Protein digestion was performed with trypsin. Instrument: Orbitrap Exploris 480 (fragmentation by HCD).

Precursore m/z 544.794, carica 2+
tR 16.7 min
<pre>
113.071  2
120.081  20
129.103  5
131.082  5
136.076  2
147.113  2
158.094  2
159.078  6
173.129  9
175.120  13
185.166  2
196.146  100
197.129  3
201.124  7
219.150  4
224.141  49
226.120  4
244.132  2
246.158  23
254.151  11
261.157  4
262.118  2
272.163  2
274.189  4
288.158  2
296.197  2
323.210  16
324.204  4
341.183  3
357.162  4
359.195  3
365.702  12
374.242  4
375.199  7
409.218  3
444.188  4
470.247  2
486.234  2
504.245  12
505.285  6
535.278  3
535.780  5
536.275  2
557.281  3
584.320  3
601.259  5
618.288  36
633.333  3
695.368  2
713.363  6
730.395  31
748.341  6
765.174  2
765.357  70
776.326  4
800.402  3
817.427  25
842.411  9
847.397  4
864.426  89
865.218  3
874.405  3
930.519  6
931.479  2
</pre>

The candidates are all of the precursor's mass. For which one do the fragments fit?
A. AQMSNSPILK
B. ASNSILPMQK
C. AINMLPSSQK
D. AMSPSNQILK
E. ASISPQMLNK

E, namely ASISPQMLNK. Matches among the b and y ions: 1 for A, 3 for B, 1 for C, 1 for D and 12 for E.

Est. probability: 0.99
Peak assignments: 129.103 (y1-18) | 131.082 (a2) | 147.113 (y1) | 159.078 (b2) | 244.132 (y2-17) | 254.151 (b3-18) | 261.157 (y2) | 272.163 (b3) | 288.158 (int(SIS)) | 341.183 (b4-18) | 357.162 (int(PQM)) | 359.195 (b4) | 365.702 (y6(2+)) | 374.242 (y3) | 409.218 (y7(2+)) | 470.247 (int(PQML)) | 505.285 (y4) | 536.275 (precursor-17(2+)) | 713.363 (y6-17) | 730.395 (y6) | 800.402 (y7-17) | 817.427 (y7) | 930.519 (y8)